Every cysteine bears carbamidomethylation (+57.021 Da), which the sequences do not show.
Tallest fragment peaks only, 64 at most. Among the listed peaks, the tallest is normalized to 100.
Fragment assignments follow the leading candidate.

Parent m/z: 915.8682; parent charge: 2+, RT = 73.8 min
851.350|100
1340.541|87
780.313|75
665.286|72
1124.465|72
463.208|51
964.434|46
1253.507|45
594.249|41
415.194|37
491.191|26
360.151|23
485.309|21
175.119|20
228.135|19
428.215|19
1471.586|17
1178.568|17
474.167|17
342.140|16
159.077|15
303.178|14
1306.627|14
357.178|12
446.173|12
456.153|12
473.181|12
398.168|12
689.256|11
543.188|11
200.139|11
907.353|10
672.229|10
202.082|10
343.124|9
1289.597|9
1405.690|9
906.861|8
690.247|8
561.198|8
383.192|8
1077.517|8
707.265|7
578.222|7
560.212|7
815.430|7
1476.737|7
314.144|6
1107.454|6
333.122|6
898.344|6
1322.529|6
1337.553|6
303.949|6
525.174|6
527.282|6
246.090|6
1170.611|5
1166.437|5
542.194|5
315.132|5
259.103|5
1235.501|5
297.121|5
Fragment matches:
175.119,y1
303.178,y2
463.208,y3
594.249,y4
665.286,y5
780.313,y6
851.350,y7
964.434,y8
1124.465,y9
1253.507,y10
1340.541,y11
1471.586,y12
159.077,b2
360.151,b4
491.191,b5
578.222,b6
707.265,b7
1166.437,b11
1235.501,y10-H2O
1322.529,y11-H2O
342.140,b4-H2O
343.124,b4-NH3
473.181,b5-H2O
474.167,b5-NH3
560.212,b6-H2O
561.198,b6-NH3
689.256,b7-H2O
690.247,b7-NH3
906.861,prec-H2O++
907.353,prec-NH3++
202.082,internal SN
246.090,internal NM
259.103,internal GSN
333.122,internal SNM
Peptide matches:
#1 TGSNMSECLADAMCQR, high
Chemical formula: C68H115N23O28S4 | Calculated mass: 1829.7165 Da | Matched intensity: 73% | Cleavages seen: 13 of 15 | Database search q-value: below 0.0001 | Observed mass: 1829.722 Da | Residues the ladder does not order: T1-G2, S3-N4

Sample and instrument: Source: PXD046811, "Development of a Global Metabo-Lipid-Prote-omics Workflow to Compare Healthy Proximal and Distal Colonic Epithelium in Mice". Sample organism: Mus musculus. The sample: genotype: wild type; health: healthy. Digestion protease: trypsin. The instrument in this experiment was Q Exactive HF-X; ions were fragmented by HCD.